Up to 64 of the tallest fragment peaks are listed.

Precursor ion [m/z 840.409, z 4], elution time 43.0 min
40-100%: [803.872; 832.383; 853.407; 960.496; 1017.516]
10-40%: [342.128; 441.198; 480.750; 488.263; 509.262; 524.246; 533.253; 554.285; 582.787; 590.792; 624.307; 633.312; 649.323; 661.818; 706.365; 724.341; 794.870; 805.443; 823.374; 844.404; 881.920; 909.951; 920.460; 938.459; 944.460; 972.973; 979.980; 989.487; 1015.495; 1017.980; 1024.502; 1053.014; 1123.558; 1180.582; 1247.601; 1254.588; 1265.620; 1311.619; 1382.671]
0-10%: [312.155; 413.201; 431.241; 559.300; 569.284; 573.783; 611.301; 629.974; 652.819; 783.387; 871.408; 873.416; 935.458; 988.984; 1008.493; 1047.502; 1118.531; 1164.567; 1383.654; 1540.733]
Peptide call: ELVDRHGEEVTPEDVLSAAMYPDVFAH[+57.0215]FK
Est. probability: 0.70
Measured neutral mass: 3357.607 Da
Assigned peaks: 312.155 = internal PDV, 342.128 = internal PED, 441.198 = internal PEDV, 488.263 = y3, 509.262 = y8++, 524.246 = b9-H2O++, 533.253 = b9++, 554.285 = internal PEDVL, 559.300 = y4, 573.783 = b10-H2O++, 582.787 = b10++, 590.792 = y9++, 624.307 = b11-H2O++, 633.312 = b11++, 706.365 = y5, 724.341 = internal PDVFAH[+57.0215], 794.870 = b14-H2O++, 803.872 = b14++, 805.443 = y6, 844.404 = b15-H2O++, 853.407 = b15++, 909.951 = b16++, 920.460 = y7, 944.460 = b17-H2O++, 979.980 = b18-H2O++, 988.984 = b18++, 989.487 = b18++ M+1, 1015.495 = b19-H2O++, 1017.516 = y8, 1024.502 = b19++, 1047.502 = y18++, 1164.567 = b10, 1180.582 = y9, 1247.601 = b11-H2O, 1265.620 = b11, 1311.619 = y10, 1382.671 = y11, 1540.733 = y13

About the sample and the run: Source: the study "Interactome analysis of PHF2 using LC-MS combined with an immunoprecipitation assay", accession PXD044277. organism=Homo sapiens. Protein cleavage by trypsin. The mass spectrometer used was Q Exactive, with HCD as the fragmentation method.